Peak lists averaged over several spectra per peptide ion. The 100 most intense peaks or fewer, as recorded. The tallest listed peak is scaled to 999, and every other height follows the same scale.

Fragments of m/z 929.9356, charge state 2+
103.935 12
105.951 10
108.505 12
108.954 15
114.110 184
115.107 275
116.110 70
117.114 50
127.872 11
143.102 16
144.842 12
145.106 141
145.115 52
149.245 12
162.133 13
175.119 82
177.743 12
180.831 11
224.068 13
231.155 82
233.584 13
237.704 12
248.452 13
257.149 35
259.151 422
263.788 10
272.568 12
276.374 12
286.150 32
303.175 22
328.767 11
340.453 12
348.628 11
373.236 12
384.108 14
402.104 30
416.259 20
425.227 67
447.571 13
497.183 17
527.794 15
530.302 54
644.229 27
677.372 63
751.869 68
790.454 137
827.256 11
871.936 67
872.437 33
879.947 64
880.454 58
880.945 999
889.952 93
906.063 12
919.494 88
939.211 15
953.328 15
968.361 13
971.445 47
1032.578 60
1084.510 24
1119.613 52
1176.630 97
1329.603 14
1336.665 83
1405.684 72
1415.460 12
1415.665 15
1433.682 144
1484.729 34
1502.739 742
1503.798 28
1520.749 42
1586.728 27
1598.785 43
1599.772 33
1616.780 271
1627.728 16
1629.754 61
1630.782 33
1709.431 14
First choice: (+144.10)-NPS(+79.97)C(+57.02)GSLELFNLQR, 0.99
PTMs: an iTRAQ 4-plex tag on the N-terminus, phosphorylation on S3 and carbamidomethylation on C4; Formula: C73[13C]3H124N22[15N]O27PS; Bond coverage: 12 of 13; Residues the ladder does not order: P2-S3
Assigned peaks:
114.110 tag reporter
115.107 tag reporter
116.110 tag reporter
117.114 tag reporter
145.106 intact tag
175.119 y1
231.155 a1
259.151 b1
286.150 y2-17
303.175 y2
416.259 y3
425.227 b3-98
530.302 y4
677.372 y5
751.869 y13-98^2
790.454 y6
880.945 p-98^2
919.494 y7
971.445 b8-98
1032.578 y8
1084.510 b9-98
1119.613 y9
1176.630 y10
1336.665 y11
1405.684 y12-98
1502.739 y13-98

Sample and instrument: The sample was prepared from Mus musculus. For these spectra the fragmentation method was HCD.